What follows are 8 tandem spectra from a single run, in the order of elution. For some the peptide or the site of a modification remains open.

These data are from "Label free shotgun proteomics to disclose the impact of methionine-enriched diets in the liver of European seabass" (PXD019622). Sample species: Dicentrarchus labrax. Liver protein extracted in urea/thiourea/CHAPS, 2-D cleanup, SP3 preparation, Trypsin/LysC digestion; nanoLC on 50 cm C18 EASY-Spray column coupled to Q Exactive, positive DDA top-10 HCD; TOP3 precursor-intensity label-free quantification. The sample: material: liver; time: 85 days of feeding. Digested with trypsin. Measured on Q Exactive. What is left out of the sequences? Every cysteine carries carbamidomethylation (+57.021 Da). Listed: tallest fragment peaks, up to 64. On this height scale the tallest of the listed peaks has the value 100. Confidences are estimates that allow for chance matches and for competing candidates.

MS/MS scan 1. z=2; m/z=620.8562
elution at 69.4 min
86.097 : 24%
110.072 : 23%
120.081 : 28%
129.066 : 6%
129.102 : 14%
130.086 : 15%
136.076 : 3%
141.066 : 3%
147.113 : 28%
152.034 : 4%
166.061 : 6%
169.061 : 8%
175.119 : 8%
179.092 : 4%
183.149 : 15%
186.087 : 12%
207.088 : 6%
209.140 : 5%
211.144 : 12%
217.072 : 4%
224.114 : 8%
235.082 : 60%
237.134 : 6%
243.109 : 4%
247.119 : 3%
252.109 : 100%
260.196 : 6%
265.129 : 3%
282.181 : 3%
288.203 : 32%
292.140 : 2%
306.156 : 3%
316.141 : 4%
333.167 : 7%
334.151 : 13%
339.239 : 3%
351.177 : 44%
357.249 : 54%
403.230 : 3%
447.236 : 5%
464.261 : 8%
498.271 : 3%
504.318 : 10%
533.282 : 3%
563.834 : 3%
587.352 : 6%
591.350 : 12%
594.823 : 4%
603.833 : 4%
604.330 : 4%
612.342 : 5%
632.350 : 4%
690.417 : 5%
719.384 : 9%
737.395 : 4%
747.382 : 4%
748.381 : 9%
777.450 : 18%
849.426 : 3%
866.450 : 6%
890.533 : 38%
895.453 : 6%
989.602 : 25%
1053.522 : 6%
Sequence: not identified
Neutral mass: 1239.698 Da

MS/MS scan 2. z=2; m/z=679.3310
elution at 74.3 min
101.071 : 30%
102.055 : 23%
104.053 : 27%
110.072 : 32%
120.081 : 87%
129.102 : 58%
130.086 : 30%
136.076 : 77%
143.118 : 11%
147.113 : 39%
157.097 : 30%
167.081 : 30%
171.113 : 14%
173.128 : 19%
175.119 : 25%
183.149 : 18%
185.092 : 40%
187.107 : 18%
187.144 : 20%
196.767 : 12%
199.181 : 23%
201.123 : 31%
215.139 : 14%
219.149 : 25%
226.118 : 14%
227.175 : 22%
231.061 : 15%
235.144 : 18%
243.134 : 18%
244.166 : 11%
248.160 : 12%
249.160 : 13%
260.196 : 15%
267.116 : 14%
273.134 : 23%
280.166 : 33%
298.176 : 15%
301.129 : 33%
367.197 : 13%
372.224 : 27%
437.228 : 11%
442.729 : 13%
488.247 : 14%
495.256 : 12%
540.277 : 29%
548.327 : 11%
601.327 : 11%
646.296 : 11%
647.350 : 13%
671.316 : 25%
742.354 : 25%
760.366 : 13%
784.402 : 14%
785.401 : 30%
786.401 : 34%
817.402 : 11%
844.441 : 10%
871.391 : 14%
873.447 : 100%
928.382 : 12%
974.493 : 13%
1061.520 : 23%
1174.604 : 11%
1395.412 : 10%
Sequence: none found
Neutral mass: 1356.647 Da

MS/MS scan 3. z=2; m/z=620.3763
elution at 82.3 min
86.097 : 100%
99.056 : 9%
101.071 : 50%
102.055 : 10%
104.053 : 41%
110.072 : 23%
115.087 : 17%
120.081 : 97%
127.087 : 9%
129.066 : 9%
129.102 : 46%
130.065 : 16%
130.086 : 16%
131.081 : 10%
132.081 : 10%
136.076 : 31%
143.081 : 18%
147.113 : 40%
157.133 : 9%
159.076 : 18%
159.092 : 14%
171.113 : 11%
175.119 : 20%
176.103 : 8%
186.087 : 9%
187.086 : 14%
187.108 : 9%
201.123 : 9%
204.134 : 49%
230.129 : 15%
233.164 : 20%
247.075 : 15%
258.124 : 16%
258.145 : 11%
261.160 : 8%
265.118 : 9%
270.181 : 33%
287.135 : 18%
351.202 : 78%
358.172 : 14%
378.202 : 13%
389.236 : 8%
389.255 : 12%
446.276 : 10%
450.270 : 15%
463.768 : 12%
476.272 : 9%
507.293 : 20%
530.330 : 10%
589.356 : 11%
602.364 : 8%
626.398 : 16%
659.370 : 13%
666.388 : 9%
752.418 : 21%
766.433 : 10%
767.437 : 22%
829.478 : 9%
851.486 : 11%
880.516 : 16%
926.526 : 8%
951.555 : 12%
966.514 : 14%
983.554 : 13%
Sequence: none found
Neutral mass: 1238.738 Da

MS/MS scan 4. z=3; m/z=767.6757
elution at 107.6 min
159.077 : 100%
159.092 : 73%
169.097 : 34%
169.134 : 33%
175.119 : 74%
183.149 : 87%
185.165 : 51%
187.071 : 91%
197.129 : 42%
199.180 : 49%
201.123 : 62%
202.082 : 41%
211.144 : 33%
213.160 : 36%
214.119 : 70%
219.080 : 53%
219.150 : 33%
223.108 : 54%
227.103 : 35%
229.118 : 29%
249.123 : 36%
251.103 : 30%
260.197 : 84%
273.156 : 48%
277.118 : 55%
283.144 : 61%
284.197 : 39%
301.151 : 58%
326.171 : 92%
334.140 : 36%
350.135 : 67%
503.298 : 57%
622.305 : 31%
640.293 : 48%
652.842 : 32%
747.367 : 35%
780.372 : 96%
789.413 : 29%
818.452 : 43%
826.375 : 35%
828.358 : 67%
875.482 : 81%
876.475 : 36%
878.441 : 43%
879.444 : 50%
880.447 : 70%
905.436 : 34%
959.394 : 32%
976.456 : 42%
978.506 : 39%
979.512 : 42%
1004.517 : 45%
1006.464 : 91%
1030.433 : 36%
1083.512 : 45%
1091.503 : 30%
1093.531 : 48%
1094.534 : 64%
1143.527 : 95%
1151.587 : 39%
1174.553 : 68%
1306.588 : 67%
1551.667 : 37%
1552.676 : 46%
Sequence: unassigned
Neutral mass: 2300.005 Da

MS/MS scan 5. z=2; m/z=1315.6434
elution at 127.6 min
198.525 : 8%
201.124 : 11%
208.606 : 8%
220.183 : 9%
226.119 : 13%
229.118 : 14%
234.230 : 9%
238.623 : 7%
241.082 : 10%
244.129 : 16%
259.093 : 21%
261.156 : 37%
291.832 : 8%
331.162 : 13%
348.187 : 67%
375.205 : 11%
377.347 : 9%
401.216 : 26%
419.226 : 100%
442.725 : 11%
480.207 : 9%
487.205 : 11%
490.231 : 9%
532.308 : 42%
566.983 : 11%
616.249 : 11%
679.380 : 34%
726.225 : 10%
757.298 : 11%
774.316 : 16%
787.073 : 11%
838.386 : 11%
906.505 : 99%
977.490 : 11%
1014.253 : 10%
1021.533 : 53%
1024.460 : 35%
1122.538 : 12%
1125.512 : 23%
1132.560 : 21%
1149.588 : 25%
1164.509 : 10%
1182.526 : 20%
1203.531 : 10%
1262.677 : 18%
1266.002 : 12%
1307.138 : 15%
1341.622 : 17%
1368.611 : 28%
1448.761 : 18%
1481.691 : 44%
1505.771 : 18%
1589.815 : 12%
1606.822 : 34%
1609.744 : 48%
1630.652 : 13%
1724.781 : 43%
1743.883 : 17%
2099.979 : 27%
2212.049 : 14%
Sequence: no confident match
Neutral mass: 2629.272 Da

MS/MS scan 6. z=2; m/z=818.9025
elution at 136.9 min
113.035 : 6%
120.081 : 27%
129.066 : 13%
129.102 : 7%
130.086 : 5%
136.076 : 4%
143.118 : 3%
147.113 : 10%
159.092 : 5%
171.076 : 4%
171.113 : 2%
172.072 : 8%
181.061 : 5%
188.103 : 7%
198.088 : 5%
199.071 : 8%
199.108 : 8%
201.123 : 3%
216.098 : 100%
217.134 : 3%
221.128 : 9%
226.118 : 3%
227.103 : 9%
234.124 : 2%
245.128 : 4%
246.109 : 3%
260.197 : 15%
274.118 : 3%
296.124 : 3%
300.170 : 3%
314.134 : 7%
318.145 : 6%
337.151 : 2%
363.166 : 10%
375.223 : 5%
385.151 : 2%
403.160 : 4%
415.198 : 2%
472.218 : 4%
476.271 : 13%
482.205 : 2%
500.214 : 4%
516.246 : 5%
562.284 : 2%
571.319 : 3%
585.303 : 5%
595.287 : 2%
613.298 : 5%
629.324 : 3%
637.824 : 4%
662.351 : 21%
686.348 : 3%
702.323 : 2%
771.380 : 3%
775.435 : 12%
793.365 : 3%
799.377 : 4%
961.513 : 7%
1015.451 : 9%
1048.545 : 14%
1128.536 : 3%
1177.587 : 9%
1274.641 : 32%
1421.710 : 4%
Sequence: unidentified
Neutral mass: 1635.790 Da

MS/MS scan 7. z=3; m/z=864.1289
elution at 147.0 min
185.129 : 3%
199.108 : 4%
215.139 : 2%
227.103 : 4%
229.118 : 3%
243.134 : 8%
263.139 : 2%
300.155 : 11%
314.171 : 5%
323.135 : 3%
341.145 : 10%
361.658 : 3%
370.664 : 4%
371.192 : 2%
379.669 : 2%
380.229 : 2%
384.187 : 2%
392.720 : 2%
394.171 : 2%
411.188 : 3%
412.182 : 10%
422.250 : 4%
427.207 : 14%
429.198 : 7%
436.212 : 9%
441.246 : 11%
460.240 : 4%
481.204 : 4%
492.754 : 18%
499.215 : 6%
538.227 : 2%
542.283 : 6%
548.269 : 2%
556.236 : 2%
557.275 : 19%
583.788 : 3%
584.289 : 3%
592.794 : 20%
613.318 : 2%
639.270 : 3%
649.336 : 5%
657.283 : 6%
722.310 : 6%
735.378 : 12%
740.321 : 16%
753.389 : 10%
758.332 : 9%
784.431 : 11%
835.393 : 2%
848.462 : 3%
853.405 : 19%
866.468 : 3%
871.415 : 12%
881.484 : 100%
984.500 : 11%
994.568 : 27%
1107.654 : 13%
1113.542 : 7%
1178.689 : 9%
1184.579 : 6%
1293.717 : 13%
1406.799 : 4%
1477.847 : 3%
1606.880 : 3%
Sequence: unidentified
Neutral mass: 2589.365 Da

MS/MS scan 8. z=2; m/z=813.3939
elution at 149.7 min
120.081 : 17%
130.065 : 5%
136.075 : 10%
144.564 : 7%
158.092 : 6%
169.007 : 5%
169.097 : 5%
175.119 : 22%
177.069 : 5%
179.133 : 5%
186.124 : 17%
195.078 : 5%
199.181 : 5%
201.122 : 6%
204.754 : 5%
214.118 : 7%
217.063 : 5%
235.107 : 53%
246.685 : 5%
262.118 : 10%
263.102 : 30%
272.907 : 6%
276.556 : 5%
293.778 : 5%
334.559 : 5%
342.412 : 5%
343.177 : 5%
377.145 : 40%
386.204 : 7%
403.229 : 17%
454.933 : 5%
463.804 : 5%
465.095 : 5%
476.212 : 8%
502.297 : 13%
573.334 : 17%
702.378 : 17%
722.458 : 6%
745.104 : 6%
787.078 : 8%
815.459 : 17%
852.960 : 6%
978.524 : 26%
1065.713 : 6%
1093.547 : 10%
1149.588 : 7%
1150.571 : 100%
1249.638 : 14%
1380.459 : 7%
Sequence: no reliable match
Neutral mass: 1624.773 Da